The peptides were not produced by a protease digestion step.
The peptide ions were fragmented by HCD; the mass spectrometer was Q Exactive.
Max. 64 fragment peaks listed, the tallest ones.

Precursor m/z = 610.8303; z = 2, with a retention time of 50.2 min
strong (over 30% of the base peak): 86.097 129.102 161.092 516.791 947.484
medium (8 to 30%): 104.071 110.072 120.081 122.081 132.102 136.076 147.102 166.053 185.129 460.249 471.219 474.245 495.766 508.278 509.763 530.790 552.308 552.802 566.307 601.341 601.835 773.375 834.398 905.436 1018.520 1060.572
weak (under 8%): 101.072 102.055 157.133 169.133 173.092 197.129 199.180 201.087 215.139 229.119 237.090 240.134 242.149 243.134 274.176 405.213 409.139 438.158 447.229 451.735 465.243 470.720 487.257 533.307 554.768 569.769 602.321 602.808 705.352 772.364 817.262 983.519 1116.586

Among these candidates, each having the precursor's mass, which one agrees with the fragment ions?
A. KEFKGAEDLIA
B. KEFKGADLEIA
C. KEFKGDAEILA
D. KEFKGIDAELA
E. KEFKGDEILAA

E: KEFKGDEILAA. How many b and y ions match? 6 for A, 5 for B, 7 for C, 5 for D and 11 for E.

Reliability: firm, 99%
Fragment ions:
imm. L/I: 86.097
b8: 947.484
y2: 161.092
b9: 1060.572
imm. F: 120.081
b8²⁺: 474.245
internal-LA: 185.129
b9²⁺: 530.790
b7: 834.398
b10²⁺: 566.307
imm. E: 102.055
b2-H2O: 240.134
p-NH3²⁺: 602.321
internal-EI: 243.134
y3: 274.176
internal-EI-CO: 215.139
b4: 533.307
internal-LA-CO: 157.133
b8-H2O²⁺: 465.243
b6: 705.352
b3: 405.213